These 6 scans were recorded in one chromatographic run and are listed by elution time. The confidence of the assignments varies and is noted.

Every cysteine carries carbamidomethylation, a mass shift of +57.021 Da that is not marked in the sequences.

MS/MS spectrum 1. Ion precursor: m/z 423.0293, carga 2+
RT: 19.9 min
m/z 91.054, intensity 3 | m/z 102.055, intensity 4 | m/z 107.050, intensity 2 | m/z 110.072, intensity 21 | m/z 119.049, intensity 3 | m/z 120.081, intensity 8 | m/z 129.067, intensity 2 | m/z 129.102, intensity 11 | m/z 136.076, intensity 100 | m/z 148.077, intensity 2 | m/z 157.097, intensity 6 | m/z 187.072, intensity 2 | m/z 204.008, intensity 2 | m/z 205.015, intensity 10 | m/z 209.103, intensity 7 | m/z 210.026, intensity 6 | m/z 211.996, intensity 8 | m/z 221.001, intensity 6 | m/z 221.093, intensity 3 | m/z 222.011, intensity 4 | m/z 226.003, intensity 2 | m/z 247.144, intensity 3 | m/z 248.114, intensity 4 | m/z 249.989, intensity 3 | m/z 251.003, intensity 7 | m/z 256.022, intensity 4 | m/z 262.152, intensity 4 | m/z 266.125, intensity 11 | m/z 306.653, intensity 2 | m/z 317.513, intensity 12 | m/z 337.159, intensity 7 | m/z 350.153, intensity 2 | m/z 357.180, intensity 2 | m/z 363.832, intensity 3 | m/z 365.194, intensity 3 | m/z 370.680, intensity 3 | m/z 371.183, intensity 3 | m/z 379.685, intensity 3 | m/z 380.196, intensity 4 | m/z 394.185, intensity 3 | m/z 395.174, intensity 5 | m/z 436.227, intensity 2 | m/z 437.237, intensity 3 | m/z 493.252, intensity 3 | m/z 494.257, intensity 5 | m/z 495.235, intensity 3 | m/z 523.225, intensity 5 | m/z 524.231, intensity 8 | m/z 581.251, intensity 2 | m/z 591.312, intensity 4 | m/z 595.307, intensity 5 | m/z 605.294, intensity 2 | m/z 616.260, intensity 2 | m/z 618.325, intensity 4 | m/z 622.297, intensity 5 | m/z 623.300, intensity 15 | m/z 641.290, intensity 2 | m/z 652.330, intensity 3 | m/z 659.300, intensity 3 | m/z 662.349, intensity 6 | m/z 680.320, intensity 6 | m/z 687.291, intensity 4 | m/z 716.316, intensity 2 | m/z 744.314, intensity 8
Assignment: no peptide assigned
Measured neutral mass: 844.044 Da

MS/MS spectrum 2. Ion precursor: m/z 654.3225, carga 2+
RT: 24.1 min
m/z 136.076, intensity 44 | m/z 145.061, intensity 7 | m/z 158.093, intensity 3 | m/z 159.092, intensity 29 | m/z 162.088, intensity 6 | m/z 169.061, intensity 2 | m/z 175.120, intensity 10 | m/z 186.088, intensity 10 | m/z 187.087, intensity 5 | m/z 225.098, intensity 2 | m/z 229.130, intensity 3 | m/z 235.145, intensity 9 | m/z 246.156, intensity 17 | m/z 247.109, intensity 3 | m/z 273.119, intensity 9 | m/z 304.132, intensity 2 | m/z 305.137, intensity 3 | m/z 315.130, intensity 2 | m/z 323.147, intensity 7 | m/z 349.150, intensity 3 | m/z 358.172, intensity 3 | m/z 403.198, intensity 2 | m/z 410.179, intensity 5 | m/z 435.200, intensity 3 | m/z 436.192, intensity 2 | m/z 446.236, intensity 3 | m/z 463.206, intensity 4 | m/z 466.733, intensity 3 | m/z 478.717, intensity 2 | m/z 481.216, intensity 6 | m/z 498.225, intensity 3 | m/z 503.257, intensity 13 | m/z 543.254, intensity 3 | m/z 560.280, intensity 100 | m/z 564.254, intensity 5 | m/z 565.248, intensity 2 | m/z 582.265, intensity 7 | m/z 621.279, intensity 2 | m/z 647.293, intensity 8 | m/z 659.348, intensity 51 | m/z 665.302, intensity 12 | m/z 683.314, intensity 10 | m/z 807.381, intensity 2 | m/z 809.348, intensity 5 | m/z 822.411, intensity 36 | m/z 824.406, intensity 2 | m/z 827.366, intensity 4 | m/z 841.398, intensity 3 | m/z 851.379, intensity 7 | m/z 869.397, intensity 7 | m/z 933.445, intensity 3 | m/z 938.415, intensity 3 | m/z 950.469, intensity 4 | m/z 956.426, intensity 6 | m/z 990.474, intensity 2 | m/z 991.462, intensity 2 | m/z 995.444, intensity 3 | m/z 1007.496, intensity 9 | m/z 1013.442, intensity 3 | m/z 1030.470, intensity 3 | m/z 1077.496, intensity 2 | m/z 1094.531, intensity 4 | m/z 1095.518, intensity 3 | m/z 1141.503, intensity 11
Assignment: no peptide assigned
Measured neutral mass: 1306.630 Da

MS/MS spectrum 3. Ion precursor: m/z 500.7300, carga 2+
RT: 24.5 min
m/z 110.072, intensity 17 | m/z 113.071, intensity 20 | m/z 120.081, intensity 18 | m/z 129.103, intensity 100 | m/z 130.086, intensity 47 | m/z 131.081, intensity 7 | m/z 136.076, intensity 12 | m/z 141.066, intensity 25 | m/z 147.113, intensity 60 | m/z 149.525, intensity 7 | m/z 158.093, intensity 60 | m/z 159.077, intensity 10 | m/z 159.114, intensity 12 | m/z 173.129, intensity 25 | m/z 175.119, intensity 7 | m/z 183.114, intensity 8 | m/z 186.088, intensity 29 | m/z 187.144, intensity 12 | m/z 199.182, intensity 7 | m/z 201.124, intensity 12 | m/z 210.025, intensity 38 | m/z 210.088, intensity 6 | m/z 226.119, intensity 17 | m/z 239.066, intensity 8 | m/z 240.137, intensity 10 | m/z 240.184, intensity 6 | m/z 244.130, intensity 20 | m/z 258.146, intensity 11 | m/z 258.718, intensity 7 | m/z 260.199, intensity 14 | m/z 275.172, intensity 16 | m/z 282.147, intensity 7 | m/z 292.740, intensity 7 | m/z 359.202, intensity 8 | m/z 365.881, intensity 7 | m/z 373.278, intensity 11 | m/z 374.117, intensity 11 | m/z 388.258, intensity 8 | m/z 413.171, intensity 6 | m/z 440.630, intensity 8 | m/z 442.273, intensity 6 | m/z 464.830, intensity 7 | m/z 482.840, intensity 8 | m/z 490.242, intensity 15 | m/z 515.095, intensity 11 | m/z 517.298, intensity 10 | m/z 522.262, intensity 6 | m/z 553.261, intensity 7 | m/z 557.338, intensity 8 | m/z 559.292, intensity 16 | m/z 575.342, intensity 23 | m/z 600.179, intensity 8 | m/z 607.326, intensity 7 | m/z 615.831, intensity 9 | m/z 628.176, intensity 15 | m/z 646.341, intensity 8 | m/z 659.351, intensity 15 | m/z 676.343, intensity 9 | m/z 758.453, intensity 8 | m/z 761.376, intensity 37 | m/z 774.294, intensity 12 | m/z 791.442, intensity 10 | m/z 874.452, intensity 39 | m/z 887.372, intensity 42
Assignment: none found
Measured neutral mass: 999.445 Da

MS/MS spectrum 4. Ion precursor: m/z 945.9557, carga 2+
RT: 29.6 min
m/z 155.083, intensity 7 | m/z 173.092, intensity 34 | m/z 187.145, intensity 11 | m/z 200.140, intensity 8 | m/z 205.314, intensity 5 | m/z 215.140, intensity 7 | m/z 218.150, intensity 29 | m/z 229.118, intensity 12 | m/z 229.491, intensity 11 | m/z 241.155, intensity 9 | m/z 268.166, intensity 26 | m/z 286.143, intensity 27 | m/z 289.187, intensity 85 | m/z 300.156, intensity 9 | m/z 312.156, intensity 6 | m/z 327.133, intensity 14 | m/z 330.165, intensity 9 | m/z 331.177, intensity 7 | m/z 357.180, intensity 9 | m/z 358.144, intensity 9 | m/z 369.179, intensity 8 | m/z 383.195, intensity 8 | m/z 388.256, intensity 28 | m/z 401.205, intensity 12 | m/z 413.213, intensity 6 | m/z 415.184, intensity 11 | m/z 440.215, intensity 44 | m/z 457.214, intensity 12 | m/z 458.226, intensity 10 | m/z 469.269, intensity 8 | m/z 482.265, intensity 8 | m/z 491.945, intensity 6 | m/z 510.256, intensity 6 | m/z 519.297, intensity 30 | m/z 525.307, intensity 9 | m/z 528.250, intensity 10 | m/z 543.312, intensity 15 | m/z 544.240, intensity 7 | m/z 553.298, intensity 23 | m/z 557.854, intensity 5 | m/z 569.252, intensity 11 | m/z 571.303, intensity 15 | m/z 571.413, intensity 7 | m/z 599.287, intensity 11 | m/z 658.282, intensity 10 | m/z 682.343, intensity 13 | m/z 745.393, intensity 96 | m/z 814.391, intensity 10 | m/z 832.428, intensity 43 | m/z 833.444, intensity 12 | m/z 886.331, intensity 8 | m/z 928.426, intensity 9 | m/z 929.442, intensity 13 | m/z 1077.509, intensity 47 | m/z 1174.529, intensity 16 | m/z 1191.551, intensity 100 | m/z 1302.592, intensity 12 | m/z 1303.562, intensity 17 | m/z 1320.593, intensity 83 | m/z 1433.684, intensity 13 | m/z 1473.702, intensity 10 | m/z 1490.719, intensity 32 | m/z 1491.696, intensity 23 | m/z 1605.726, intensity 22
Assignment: none found
Measured neutral mass: 1889.897 Da

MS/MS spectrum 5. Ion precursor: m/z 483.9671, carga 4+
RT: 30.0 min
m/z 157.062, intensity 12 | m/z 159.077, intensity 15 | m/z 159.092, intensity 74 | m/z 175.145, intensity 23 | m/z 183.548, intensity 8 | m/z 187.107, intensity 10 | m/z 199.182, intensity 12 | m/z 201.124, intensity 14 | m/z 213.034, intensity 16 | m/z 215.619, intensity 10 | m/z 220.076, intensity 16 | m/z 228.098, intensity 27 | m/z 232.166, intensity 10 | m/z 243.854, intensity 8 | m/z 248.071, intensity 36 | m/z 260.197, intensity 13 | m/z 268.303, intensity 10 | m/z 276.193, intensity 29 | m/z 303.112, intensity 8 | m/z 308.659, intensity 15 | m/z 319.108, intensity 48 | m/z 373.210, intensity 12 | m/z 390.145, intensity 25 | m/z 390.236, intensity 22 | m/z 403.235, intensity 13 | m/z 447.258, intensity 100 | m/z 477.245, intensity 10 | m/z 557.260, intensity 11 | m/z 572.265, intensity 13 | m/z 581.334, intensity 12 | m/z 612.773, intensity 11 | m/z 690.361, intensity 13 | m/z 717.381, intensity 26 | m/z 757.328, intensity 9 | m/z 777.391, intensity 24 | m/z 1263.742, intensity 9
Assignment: unassigned
Measured neutral mass: 1931.839 Da

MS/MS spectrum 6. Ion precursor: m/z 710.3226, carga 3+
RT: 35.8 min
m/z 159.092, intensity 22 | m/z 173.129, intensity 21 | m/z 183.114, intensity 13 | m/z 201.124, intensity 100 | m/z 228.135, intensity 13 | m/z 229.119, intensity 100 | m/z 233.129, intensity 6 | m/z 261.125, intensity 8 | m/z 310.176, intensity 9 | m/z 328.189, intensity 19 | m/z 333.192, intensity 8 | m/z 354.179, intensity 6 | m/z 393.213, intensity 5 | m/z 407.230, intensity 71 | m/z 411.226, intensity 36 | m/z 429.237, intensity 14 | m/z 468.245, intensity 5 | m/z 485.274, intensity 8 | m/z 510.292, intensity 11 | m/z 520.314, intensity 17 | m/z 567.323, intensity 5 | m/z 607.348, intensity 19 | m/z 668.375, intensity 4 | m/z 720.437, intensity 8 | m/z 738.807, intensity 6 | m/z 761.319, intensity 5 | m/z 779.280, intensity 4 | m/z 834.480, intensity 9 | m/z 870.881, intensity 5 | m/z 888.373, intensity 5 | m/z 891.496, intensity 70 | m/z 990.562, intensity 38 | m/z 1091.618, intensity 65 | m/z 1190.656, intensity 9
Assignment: unidentified
Measured neutral mass: 2127.946 Da
A peptide near this m/z would explain some peaks: DLVTVGNLSLPYK/2 at m/z 709.90, with b2 229.119, y2 310.176, b3 328.189, y3 407.230, b4 429.237, y4 520.314, y5 607.348, y8 891.496, y9 990.562

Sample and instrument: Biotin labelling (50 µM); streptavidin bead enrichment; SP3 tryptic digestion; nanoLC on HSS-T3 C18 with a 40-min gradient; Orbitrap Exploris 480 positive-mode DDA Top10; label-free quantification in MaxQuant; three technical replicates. The peptides result from digestion with trypsin. Fragmentation = HCD.